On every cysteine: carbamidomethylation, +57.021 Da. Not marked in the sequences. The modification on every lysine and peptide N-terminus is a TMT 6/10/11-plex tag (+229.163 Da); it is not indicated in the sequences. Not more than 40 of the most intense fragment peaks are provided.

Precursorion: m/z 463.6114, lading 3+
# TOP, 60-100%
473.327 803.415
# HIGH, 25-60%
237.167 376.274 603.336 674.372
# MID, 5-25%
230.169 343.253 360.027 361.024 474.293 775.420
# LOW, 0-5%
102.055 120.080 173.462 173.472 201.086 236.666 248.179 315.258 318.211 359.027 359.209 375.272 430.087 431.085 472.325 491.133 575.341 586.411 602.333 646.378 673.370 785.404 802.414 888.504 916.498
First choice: LMEAELPK (confident)
Share of listed intensity explained: 90%; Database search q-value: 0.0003; Order not shown by the fragments: none
Explained peaks:
ion	m/z
imm. E	102.06
internal EA	201.09
whole tag	230.17
y2(2+)	237.17
a1	315.26
b1	343.25
y1	376.27
y2	473.33
b2	474.29
a3	575.34
y3	586.41
b3	603.34
a4	646.38
b4	674.37
a5	775.42
b5-H2O	785.40
b5	803.42
a6	888.50
b6	916.50

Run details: Taxon: Thermochaetoides thermophila. The sample: strain: CGMCC 3.17990; material: mycelium; medium: CCM medium; time: 3 days growth; temperature: 30, 50 and 55 °C mixed in one TMT set; fraction: 18. Protease: trypsin. Setup: Q Exactive Plus, HCD.